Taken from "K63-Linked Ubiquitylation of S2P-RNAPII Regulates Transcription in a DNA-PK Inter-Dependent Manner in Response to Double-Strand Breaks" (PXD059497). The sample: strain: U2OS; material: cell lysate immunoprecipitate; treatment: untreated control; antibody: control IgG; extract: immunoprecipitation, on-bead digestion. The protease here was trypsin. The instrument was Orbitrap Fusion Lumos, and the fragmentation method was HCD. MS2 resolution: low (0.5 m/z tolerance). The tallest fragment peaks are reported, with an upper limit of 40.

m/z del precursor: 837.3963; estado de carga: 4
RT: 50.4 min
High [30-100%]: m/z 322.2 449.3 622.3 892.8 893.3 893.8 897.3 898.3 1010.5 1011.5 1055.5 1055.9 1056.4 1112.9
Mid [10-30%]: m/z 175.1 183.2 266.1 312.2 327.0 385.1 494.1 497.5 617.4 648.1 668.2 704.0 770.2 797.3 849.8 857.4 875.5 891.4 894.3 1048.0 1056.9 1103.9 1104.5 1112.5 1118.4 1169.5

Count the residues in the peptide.
Peptide length = 28 residues.

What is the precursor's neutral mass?
Take the m/z, subtract 1.00728, multiply what remains by 4, and you get 3345.556 Da.

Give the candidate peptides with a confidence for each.
HQDLQFAGLLNPLDSPHHMRQDEESEFR (99%)

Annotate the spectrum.
175.1 y1, 266.1 b2, 322.2 y2, 385.1 b6^2, 449.3 b8^2, 494.1 b4, 622.3 b5, 704.0 y17^3, 770.2 b20^3, 849.8 y13^2, 892.8 y14^2, 897.3 b8, 898.3 b8 isotope, 1010.5 b9, 1011.5 b18^2, 1055.5 y17^2, 1112.9 y18^2, 1169.5 y19^2

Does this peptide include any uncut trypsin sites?
After R20; 1 in total.